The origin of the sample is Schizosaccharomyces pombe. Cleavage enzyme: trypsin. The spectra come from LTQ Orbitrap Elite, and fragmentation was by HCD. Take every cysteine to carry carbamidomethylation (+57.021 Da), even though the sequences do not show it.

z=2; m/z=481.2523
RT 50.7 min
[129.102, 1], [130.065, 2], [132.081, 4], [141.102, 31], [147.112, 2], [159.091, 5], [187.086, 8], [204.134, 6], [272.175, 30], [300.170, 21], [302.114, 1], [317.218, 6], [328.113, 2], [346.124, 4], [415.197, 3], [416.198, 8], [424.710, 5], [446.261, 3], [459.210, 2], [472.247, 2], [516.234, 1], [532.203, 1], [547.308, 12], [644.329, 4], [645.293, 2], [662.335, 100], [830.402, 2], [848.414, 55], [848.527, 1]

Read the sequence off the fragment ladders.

Precursor record: m/z 481.2523 | charge 2+ | neutral mass 960.490 Da.

y fragments, read from the C-terminus, starting with one water and one proton (19.018):
y1 147.112: +128.094 = K
y2 204.134: +57.022 = G
y3 317.218: +113.084 = L/I
y4 446.261: +129.043 = E
y5 547.308: +101.047 = T
y6 662.335: +115.027 = D
y7 848.414: +186.079 = W
Delta mass, final y ion to intact peptide (MH+): 113.08 = L/I

b ladder as read from the N-terminus, with a proton (1.007) as the base:
b2 300.170: +299.163 = a gap, perhaps L/I + W
b3 415.197: +115.027 = D
b5 645.293: +230.096 = a gap, perhaps E + T, or M + V
(MH+ - H2O) less the final b ion: 298.19 = a gap, left open

With a calculated mass of 960.492 Da, LWDTELGK is the matched peptide. Caveat: nothing in these steps tells L from I.

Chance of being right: 99%
Labelled peaks:
147.112: y(1)
204.134: y(2)
317.218: y(3)
446.261: y(4)
547.308: y(5)
662.335: y(6)
848.414: y(7)
424.710: y(7)²⁺
300.170: b(2)
415.197: b(3)
645.293: b(5)
129.102: y(1)-H2O
644.329: y(6)-H2O
830.402: y(7)-H2O
416.198: y(7)-NH3²⁺
272.175: a(2)
472.247: precursor-H2O²⁺
302.114: int. WD
328.113: int. DTE-H2O
346.124: int. DTE
459.210: int. DTEL
532.203: int. WDTE
159.091: immonium W